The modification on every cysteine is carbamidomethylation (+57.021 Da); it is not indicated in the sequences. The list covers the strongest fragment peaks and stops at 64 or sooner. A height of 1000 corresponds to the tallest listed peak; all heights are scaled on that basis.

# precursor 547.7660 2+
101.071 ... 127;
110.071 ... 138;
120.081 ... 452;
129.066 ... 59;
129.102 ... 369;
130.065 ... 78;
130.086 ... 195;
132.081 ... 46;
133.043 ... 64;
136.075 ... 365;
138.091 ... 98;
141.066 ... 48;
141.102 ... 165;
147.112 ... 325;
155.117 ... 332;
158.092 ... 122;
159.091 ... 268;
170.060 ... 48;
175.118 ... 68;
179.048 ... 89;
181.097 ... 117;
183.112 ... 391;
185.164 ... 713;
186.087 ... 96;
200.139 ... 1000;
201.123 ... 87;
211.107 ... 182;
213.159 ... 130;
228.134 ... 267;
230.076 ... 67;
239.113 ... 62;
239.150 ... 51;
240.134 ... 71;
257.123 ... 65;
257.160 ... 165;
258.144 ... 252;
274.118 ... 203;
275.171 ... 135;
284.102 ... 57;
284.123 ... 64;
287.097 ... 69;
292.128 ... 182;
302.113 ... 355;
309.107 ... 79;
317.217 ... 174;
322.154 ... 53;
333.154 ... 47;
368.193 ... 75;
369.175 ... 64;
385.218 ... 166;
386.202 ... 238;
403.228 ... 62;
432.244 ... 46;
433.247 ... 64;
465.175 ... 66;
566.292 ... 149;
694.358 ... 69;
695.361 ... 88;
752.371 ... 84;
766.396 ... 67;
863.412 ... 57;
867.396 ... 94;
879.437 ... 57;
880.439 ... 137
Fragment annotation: 101.07 [imm. Q] | 129.10 [y1-H2O] | 130.09 [y1-NH3] | 136.08 [imm. Y] | 147.11 [y1] | 159.09 [imm. W] | 200.14 [a2] | 211.11 [b2-NH3] | 228.13 [b2] | 257.16 [y2-H2O] | 258.14 [y2-NH3] | 275.17 [y2] | 385.22 [y3-H2O] | 386.20 [y3-NH3] | 403.23 [y3] | 465.18 [int DWY] | 566.29 [y4] | 752.37 [y5] | 867.40 [y6]
Leading candidate: NLDWYQQK [99%]
Calculated mass: 1093.5193 Da
Error: -1.7 ppm
Bond coverage: 6 of 7
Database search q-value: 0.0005
Protein: Ig-like domain-containing protein (A0ABK0L674)
Taxon: Rattus norvegicus
Observed mass: 1093.517 Da
Order taken from the database: N1-L2

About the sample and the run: The sample analysed here came from Rattus norvegicus. The sample: method: nanoLC-MS/MS, data-dependent acquisition, label-free. Proteolytic enzyme: trypsin.